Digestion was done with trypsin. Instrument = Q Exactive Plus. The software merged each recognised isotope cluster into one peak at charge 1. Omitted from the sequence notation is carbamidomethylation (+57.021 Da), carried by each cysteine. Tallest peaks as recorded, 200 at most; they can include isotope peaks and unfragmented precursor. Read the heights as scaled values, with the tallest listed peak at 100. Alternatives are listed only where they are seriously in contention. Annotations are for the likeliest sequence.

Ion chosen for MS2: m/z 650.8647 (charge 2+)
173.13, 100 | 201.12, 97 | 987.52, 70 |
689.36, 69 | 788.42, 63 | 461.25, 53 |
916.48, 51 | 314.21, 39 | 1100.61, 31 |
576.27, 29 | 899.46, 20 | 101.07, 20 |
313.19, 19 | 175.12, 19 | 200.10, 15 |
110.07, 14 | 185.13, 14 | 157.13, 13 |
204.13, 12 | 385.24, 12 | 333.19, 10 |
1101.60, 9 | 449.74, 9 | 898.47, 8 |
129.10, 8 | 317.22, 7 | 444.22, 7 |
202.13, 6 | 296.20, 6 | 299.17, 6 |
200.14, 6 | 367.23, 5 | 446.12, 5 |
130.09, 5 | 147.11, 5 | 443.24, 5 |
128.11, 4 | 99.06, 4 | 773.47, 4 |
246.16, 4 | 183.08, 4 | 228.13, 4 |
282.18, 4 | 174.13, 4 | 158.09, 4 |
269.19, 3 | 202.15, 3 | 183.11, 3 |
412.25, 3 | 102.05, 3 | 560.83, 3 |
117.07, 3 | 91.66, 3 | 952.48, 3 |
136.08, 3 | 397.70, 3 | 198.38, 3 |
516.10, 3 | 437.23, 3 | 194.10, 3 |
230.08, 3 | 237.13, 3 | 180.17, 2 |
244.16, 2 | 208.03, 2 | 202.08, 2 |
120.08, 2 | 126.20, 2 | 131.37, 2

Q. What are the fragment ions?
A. imm(Q) = 101.07 | internal LA-CO = 157.13 | y1-NH3 = 158.09 | a2 = 173.13 | a2 isotope = 174.13 | y1 = 175.12 | b2-H2O = 183.11 | internal LA = 185.13 | internal AQ = 200.10 | internal QV-CO = 200.14 | b2 = 201.12 | b2 isotope = 202.13 | internal QV = 228.13 | y2 = 246.16 | b3-H2O = 296.20 | internal AQV = 299.17 | internal LAQ = 313.19 | b3 = 314.21 | y3 = 333.19 | b4-H2O = 367.23 | b4 = 385.24 | y4-H2O = 443.24 | y4-NH3 = 444.22 | y8-H2O 2+ = 449.74 | y4 = 461.25 | y5 = 576.27 | y6 = 689.36 | y7 = 788.42 | y8-H2O = 898.47 | y8-NH3 = 899.46 | y8 = 916.48 | y9 = 987.52 | y10 = 1100.61

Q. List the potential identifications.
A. SILAQVLDQSAR, probability 0.99

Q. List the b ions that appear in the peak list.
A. b2, b3 and b4.